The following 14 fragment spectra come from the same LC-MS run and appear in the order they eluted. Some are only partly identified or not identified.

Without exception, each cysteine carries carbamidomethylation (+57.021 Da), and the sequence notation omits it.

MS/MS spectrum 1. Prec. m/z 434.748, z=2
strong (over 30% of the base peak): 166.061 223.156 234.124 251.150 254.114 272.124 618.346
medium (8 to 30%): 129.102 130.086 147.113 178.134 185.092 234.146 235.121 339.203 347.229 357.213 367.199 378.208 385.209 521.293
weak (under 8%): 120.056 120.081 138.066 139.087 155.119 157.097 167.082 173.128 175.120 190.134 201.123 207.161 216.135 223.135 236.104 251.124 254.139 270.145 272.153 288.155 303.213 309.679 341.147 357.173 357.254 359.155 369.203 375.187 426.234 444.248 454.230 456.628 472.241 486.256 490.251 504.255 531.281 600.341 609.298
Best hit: IHPSSISK (90%)
Matched intensity: 55%
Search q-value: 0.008
Interpreted peaks: 129.10 (y1-H2O), 130.09 (y1-NH3), 147.11 (y1), 216.14 (y2-H2O), 223.16 (a2), 234.15 (y2), 251.15 (b2), 254.11 (internal PSS-H2O), 270.15 (internal SSI-H2O), 272.12 (internal PSS), 288.16 (internal SSI), 309.68 (y6++), 347.23 (y3), 369.20 (y7-H2O++), 375.19 (internal SSIS), 378.21 (y7++), 385.21 (internal PSSI), 426.23 (parent-NH3++), 472.24 (internal PSSIS), 504.26 (b5-H2O), 521.29 (y5), 600.34 (y6-H2O), 618.35 (y6)

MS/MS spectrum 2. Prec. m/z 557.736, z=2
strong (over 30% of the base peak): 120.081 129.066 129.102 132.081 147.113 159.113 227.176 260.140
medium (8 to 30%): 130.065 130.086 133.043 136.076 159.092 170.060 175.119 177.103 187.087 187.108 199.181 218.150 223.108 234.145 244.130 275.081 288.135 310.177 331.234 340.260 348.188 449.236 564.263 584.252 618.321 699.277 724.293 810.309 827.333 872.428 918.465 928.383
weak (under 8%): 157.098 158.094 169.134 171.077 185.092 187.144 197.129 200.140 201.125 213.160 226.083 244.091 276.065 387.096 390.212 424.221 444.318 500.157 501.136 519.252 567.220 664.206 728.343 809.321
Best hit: TWQDCNYK (90%); WTQDCNYK (5%)
The order of two neighbouring residues is in doubt.
Matched intensity: 36%
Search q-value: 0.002
Interpreted peaks for the first candidate: 129.10 (y1-H2O), 130.09 (y1-NH3), 133.04 (C(cam) immonium), 136.08 (Y immonium), 147.11 (y1), 159.09 (W immonium), 260.14 (a2), 288.14 (b2), 310.18 (y2), 424.22 (y3), 567.22 (y4-NH3), 584.25 (y4), 699.28 (y5), 809.32 (y6-H2O), 810.31 (y6-NH3), 827.33 (y6)

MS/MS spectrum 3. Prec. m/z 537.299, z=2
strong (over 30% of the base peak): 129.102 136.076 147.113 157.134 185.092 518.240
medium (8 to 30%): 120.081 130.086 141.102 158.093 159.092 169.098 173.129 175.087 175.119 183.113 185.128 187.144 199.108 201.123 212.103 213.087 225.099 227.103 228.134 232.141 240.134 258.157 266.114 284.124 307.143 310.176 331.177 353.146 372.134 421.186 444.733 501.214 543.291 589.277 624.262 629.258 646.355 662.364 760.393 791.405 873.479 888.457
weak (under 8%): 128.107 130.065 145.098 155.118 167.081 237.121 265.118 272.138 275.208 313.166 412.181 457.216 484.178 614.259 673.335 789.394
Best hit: VTLNDRLDK (65%)
Interpreted peaks: 129.10 (y1-H2O), 130.09 (y1-NH3), 147.11 (y1), 173.13 (a2), 183.11 (b2-H2O), 201.12 (b2), 646.36 (y5), 760.39 (y6), 873.48 (y7)

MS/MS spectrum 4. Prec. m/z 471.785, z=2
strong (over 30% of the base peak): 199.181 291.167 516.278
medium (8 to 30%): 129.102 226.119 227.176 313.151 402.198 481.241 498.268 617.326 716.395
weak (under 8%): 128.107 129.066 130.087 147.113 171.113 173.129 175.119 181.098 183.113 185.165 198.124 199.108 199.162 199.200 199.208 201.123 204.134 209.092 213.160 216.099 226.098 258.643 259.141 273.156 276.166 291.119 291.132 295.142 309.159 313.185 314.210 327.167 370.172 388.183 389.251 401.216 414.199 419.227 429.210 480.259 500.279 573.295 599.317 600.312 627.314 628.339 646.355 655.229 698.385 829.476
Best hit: IIVTPQSGK (99%)
Matched intensity: 90%
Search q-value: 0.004
Interpreted peaks: 129.10 (y1-H2O), 130.09 (y1-NH3), 147.11 (y1), 171.11 (internal TP-CO), 173.13 (internal VT-CO), 181.10 (internal TP-H2O), 183.11 (internal VT-H2O), 185.17 (internal IV-CO), 198.12 (internal PQ-CO), 199.11 (internal TP), 199.18 (a2), 201.12 (internal VT), 204.13 (y2), 213.16 (internal IV), 216.10 (internal QS), 226.12 (internal PQ), 227.18 (b2), 258.64 (y5++), 273.16 (y3-H2O), 291.17 (y3), 295.14 (internal PQS-H2O), 309.16 (internal TPQ-H2O), 313.15 (internal PQS), 314.21 (internal IVT), 327.17 (internal TPQ), 370.17 (internal PQSG), 401.22 (y4-H2O), 402.20 (y4-NH3), 414.20 (internal TPQS), 419.23 (y4), 498.27 (y5-H2O), 516.28 (y5), 599.32 (y6-H2O), 617.33 (y6), 698.39 (y7-H2O), 716.40 (y7), 829.48 (y8)

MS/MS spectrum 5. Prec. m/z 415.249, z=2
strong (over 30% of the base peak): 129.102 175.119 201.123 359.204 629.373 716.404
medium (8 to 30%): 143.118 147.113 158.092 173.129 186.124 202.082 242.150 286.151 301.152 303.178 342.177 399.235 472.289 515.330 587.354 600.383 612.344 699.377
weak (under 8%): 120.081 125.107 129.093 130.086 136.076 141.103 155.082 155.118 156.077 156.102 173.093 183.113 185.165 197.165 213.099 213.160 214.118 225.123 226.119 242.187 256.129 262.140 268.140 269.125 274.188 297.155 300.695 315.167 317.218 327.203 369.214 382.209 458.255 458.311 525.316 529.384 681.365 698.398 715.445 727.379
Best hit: LSNVLQR (85%)
Matched intensity: 51%
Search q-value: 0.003
Interpreted peaks: 158.09 (y1-NH3), 173.13 (a2), 175.12 (y1), 183.11 (b2-H2O), 185.17 (internal VL-CO), 186.12 (internal NV-CO), 201.12 (b2), 202.08 (internal SN), 213.16 (internal VL), 214.12 (internal NV), 242.15 (internal LQ), 286.15 (y2-NH3), 297.16 (b3-H2O), 301.15 (internal SNV), 303.18 (y2), 315.17 (b3), 327.20 (internal NVL), 399.24 (y3-NH3), 515.33 (y4), 612.34 (y5-NH3), 629.37 (y5), 698.40 (y6-H2O), 699.38 (y6-NH3), 716.40 (y6)

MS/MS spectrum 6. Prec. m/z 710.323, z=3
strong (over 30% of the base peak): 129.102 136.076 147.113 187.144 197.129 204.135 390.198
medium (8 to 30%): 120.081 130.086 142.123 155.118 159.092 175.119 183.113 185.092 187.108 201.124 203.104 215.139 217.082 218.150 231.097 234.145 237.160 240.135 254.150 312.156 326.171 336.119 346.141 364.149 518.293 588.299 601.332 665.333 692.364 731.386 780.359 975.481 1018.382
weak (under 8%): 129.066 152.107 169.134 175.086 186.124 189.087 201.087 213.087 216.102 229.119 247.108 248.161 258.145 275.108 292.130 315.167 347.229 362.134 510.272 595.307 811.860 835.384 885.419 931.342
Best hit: KEEYEHSEVVEYVCNSK (30%)
Interpreted peaks: 129.10 (y1-H2O), 130.09 (y1-NH3), 136.08 (Y immonium), 147.11 (y1), 185.09 (b3-H2O++), 234.15 (y2), 240.14 (b2-H2O), 258.15 (b2)

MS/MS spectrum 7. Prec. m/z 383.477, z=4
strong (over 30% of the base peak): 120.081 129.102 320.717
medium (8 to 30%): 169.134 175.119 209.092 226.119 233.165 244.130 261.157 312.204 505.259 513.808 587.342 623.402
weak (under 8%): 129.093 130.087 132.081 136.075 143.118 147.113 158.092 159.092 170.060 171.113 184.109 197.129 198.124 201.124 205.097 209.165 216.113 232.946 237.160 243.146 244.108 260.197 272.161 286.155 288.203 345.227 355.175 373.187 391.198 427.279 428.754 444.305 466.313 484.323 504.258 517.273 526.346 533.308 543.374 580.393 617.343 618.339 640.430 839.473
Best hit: IDKFGLTDPVIRR picked at isotope +1 (90%)
Matched intensity: 61%
Interpreted peaks: 120.08 (F immonium), 143.12 (internal GL-CO), 158.09 (y1-NH3), 169.13 (internal PV-CO), 171.11 (internal GL), 175.12 (y1), 197.13 (internal PV), 201.12 (a2), 205.10 (internal FG), 244.13 (b4-NH3++), 272.16 (internal GLT), 312.20 (y5-NH3++), 320.72 (y5++), 391.20 (internal DKF), 427.28 (y3-NH3), 428.75 (y7++), 444.31 (y3), 466.31 (internal PVIR), 513.81 (y9++), 526.35 (y4-NH3), 543.37 (y4), 587.34 (y10++), 623.40 (y5-NH3), 640.43 (y5), 839.47 (y7-NH3)

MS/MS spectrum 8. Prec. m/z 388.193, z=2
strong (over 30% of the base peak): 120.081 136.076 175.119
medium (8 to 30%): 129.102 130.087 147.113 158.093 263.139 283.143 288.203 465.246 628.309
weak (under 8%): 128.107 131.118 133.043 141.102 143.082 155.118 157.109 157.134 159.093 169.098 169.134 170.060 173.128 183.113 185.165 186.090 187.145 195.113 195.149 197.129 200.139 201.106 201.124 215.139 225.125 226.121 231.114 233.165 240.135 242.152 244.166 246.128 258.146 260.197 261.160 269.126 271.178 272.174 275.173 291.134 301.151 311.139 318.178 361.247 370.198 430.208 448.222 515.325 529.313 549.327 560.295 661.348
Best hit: no confident match

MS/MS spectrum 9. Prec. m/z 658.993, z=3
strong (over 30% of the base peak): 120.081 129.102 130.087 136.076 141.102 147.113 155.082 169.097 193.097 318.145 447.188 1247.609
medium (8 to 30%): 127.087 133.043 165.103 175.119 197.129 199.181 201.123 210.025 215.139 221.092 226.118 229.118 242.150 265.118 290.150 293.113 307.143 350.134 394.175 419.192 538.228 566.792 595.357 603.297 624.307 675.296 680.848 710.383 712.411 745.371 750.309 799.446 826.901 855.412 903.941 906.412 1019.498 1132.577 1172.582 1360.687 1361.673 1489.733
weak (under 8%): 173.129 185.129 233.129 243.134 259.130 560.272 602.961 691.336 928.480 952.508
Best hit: PAPGYEIDIIRPDGSSCK (90%)
Matched intensity: 81%
Interpreted peaks: 127.09 (internal PG-CO), 129.10 (y1-H2O), 130.09 (y1-NH3), 133.04 (C(cam) immonium), 136.08 (Y immonium), 141.10 (a2), 147.11 (y1), 155.08 (internal PG), 169.10 (b2), 193.10 (internal GY-CO), 201.12 (internal ID-CO), 215.14 (internal EI-CO), 221.09 (internal GY), 226.12 (internal APG), 229.12 (internal ID), 243.13 (internal EI), 265.12 (internal YE-CO), 293.11 (internal YE), 307.14 (y2), 318.15 (internal PGY), 350.13 (internal GYE), 394.18 (y3), 447.19 (internal PGYE), 538.23 (y5), 560.27 (internal PGYEI), 566.79 (y10++), 602.96 (y16+++), 603.30 (y16+++ isotope), 624.31 (y11++), 675.30 (internal PGYEID), 680.85 (y12++), 745.37 (y13++), 750.31 (y7), 826.90 (y14++), 855.41 (y15++), 903.94 (y16++), 906.41 (y8), 1019.50 (y9), 1132.58 (y10), 1247.61 (y11), 1360.69 (y12), 1489.73 (y13)

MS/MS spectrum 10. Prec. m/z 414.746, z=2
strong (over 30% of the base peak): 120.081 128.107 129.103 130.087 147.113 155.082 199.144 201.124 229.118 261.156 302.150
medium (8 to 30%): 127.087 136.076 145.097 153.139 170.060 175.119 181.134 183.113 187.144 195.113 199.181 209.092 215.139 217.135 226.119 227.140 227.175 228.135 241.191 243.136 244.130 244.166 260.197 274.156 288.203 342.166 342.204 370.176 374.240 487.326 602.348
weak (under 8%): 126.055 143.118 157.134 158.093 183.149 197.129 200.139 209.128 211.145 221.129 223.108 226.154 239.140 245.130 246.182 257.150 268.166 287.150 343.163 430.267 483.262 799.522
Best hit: none found

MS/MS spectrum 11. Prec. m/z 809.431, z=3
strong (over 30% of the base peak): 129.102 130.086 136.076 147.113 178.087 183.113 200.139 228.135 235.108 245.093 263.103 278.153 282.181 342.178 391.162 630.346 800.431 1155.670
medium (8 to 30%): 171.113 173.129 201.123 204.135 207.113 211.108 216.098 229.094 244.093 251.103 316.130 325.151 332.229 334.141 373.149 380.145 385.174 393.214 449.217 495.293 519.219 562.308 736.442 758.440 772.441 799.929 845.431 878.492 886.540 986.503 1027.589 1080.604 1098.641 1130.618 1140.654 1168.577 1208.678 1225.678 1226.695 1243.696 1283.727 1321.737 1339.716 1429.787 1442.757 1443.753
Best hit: VTVAYAENGTVLQGSTVAAVYKGK (90%)
Matched intensity: 30%
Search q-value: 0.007
Interpreted peaks: 129.10 (y1-H2O), 130.09 (y1-NH3), 136.08 (Y immonium), 147.11 (y1), 173.13 (a2), 183.11 (b2-H2O), 201.12 (b2), 204.14 (y2), 282.18 (b3-H2O), 332.23 (y3), 495.29 (y4), 736.44 (y7), 1080.60 (y11), 1321.74 (y13)

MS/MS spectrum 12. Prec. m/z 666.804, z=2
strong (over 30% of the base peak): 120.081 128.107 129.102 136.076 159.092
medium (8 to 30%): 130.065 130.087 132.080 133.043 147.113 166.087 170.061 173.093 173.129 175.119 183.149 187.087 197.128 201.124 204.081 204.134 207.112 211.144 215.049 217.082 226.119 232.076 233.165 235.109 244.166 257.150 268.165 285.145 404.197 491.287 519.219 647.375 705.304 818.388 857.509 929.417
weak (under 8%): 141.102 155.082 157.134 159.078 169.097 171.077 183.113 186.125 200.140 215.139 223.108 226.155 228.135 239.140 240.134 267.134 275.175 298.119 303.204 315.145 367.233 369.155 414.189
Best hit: EAWQIWDCPK (95%)
Matched intensity: 32%
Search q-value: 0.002
Interpreted peaks: 129.10 (y1-H2O), 130.09 (y1-NH3), 133.04 (C(cam) immonium), 147.11 (y1), 159.09 (W immonium), 173.09 (a2), 226.16 (y2-H2O), 244.17 (y2), 369.16 (b3-H2O), 404.20 (y3), 519.22 (y4), 705.30 (y5), 818.39 (y6), 929.42 (b7)

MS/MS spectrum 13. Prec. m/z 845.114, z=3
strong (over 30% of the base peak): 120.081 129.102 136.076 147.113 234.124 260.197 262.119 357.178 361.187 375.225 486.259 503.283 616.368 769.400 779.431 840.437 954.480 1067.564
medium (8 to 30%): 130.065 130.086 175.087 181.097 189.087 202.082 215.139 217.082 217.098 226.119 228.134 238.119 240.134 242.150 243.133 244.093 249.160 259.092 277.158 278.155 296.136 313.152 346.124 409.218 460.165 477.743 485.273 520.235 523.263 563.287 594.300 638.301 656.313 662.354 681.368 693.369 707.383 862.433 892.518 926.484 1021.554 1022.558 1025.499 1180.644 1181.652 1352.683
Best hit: EKPQSSISGLLGPTLYAEVGDIMK (90%)
Matched intensity: 16%
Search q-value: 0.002
Interpreted peaks: 129.10 (y1-H2O), 130.09 (y1-NH3), 136.08 (Y immonium), 147.11 (y1), 240.13 (b2-H2O), 278.16 (y2), 563.29 (y5), 662.35 (y6), 862.43 (y8), 1025.50 (y9)

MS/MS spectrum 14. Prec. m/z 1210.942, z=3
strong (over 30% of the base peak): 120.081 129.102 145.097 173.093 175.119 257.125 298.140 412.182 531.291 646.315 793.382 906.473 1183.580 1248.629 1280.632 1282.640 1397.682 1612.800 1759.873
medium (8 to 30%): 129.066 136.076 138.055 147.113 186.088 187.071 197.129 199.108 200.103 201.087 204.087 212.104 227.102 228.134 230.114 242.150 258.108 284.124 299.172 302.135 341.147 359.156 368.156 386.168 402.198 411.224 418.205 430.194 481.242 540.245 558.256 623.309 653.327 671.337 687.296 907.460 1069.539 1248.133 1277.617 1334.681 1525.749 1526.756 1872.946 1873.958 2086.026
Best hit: QQEAHAKLDNLTLMEINTSGAFLTQALNHMYK (60%)
Interpreted peaks: 120.08 (F immonium), 129.10 (y1-H2O), 136.08 (Y immonium), 147.11 (y1), 257.13 (b2), 368.16 (b3-H2O), 386.17 (b3), 793.38 (b7), 906.47 (b8), 1069.54 (b19++), 1183.58 (y21-NH3++), 1248.63 (b11)

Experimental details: Protease for the digest: trypsin. The spectra come from Q Exactive, and fragmentation was by HCD.